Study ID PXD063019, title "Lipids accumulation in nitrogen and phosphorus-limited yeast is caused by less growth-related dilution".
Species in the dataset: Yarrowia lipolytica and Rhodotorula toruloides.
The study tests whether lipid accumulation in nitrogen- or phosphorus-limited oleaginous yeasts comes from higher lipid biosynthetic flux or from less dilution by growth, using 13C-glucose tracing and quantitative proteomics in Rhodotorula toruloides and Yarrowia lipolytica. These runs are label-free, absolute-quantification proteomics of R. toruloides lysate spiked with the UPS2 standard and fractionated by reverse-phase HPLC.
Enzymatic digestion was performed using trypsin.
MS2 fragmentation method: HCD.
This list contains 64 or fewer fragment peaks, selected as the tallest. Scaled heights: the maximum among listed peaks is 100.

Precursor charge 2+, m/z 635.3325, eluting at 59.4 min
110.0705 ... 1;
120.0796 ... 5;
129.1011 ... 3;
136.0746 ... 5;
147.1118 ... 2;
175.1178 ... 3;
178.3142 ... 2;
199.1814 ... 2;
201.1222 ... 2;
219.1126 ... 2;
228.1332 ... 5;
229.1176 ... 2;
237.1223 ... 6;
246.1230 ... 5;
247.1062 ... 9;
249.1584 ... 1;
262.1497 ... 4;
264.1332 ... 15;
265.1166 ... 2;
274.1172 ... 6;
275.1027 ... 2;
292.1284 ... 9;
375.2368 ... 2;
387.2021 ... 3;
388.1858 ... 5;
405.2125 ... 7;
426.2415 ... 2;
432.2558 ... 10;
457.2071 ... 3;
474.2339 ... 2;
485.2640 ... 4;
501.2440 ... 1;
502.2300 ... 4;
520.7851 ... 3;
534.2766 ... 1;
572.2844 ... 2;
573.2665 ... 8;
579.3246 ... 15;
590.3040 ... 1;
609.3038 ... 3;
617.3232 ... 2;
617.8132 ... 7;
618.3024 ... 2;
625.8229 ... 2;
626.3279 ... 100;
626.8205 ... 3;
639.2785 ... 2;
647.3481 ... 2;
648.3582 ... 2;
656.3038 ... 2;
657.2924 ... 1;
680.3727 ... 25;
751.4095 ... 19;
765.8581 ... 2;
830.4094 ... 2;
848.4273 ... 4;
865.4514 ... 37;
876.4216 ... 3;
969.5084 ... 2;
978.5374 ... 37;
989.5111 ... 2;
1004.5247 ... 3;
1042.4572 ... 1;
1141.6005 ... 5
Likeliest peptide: QYLNATFGLSR (confidence 0.99)
Modifications: none | Theoretical neutral mass: 1268.6513 Da | Precursor error: -0.7 ppm | Backbone bonds with an ion: 10 of 10 | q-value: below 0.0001 | Observed mass: 1268.650 Da | Cleavage: one end was not made by the enzyme | Residues the ladder does not order: none
Assigned peaks: {"175.1178": "y1", "262.1497": "y2", "375.2368": "y3", "432.2558": "y4", "579.3246": "y5", "680.3727": "y6", "751.4095": "y7", "865.4514": "y8", "978.5374": "y9", "1141.6005": "y10", "292.1284": "b2", "405.2125": "b3", "848.4273": "y8-NH3", "274.1172": "b2-H2O", "275.1027": "b2-NH3", "387.2021": "b3-H2O", "388.1858": "b3-NH3", "501.2440": "b4-H2O", "502.2300": "b4-NH3", "572.2844": "b5-H2O", "573.2665": "b5-NH3", "264.1332": "a2", "626.3279": "precursor-H2O++", "626.8205": "precursor-NH3++", "201.1222": "LS internal", "228.1332": "LN internal", "120.0796": "imm(F)", "136.0746": "imm(Y)"}